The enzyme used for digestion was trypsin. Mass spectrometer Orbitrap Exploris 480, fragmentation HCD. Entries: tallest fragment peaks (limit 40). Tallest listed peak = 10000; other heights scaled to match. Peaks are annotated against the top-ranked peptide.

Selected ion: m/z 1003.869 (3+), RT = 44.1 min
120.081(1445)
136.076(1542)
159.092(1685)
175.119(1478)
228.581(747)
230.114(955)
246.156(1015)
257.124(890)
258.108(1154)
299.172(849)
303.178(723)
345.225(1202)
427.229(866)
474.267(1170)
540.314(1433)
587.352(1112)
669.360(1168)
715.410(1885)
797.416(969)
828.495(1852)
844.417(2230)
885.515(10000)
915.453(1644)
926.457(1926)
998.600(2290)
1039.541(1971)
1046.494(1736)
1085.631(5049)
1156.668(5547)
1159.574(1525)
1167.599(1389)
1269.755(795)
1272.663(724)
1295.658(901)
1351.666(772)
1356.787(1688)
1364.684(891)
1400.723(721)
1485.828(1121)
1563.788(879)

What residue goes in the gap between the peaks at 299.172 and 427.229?
gap=128.057; residue=glutamine (Q); residue mass=128.059

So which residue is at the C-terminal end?
R (arginine).

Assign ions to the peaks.
| m/z | ion |
|---|---|
| 175.119 | y1+ |
| 230.114 | internal-QT |
| 246.156 | y2+ |
| 257.124 | internal-QQ |
| 258.108 | internal-EQ |
| 299.172 | b3+ |
| 345.225 | y3+ |
| 427.229 | b4+ |
| 474.267 | y4+ |
| 540.314 | b5+ |
| 587.352 | y5+ |
| 669.360 | b6+ |
| 715.410 | y6+ |
| 797.416 | b7+ |
| 828.495 | y7+ |
| 885.515 | y8+ |
| 926.457 | b8+ |
| 998.600 | y9+ |
| 1039.541 | b9+ |
| 1085.631 | y10+ |
| 1156.668 | y11+ |
| 1167.599 | b10+ |
| 1269.755 | y12+ |
| 1295.658 | b11+ |
| 1356.787 | y13+ |
| 1485.828 | y14+ |

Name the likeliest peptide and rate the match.
VAQQLEQELQQTQESLASLGLQLEVAR
Chance of being right: 99%